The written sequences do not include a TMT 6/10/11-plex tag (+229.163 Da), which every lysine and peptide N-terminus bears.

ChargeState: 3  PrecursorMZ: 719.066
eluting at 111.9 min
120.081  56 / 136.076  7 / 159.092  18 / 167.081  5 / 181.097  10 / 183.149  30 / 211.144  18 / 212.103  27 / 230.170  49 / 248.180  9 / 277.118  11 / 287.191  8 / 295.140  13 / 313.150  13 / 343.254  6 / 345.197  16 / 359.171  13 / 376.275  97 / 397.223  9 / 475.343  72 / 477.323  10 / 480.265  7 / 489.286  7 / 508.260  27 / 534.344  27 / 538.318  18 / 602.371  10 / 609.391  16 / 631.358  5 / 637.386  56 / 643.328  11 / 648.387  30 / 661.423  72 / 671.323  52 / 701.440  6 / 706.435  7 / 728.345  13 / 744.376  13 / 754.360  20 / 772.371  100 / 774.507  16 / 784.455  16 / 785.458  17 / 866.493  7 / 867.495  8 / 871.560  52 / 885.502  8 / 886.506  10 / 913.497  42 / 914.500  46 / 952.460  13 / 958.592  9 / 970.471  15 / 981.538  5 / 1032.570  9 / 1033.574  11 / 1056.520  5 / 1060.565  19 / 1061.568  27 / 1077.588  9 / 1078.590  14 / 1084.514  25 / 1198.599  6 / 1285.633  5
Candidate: DYYTPTNLSPLWVK
Probability: 99%
Mods: only the fixed ones; Chemical formula: C97[13C]8H157N19[15N]2O27; Monoisotopic mass: 2154.1767 Da; Share of listed intensity explained: 56%; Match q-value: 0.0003; Observed mass: 2154.176 Da; Order not shown by the fragments: P5-T6
Fragment matches: 136.076 -> immonium Y, 159.092 -> immonium W, 183.149 -> internal PL-CO, 211.144 -> internal PL, 230.170 -> whole tag, 295.140 -> internal PTN-H2O, 313.150 -> internal PTN, 345.197 -> b1, 376.275 -> y1, 397.223 -> internal PLW, 475.343 -> y2, 480.265 -> a2, 508.260 -> b2, 643.328 -> a3, 661.423 -> y3, 671.323 -> b3, 744.376 -> a4, 754.360 -> b4-H2O, 772.371 -> b4, 774.507 -> y4, 871.560 -> y5, 952.460 -> b6-H2O, 958.592 -> y6, 970.471 -> b6, 1056.520 -> a7, 1084.514 -> b7

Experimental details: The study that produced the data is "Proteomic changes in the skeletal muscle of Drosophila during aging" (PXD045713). Sample source (organism): Drosophila melanogaster. The study asks how the skeletal muscle proteome of Drosophila changes with age, as part of work on the ubiquitin-conjugating enzyme UBE2D/eff in proteostasis. Thoraces from young (1-week) and old (8-week) male w1118 flies (5 biological replicates each) were TMT-labelled, pooled and fractionated, so every run holds all samples. Sample conditions: run type: fraction series; strain: w1118; material: thorax (skeletal muscle), male; mixed conditions: age 1 week and 8 weeks; fraction: 6. Proteolytic enzyme: trypsin. The instrument was Orbitrap Fusion, and the fragmentation method was HCD.